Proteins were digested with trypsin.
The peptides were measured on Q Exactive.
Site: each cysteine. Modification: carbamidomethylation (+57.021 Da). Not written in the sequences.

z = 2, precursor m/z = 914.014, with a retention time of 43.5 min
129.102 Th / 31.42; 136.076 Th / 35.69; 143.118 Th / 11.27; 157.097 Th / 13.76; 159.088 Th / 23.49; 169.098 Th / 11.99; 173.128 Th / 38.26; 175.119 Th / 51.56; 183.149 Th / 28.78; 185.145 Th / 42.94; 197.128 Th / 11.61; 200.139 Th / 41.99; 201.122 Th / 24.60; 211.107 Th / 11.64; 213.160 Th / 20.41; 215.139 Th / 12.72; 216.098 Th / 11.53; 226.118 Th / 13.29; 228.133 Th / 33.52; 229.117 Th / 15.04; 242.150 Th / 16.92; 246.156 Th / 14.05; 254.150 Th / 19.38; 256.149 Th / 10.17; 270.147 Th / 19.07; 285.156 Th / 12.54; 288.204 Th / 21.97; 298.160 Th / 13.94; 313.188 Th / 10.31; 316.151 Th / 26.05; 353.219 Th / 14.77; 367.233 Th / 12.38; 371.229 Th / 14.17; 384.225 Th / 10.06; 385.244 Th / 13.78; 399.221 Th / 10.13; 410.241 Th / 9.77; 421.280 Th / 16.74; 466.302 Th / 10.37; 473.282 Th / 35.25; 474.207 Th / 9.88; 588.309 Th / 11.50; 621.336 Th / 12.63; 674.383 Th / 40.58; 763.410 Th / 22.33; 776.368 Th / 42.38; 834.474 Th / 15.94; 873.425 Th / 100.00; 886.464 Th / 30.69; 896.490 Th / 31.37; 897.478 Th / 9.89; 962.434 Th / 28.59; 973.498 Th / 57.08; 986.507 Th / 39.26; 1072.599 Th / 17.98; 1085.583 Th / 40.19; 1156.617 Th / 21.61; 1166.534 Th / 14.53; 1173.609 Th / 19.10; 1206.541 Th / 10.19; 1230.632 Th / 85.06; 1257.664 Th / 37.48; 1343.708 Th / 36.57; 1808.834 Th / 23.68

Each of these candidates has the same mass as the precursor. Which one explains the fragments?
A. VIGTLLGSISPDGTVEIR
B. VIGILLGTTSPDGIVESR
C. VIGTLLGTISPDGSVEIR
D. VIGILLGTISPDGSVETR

A: VIGTLLGSISPDGTVEIR. Tally of matched b and y ions: 10 for A, 2 for B, 7 for C and 2 for D.

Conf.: 99%
What each peak is: 175.12 = y1, 288.20 = y2, 674.38 = y6, 886.46 = y8, 973.50 = y9, 1173.61 = y11, 1230.63 = y12, 1343.71 = y13, 213.16 = b2, 371.23 = b4, 353.22 = b4-H2O, 466.30 = b5-H2O, 385.24 = internal IGTL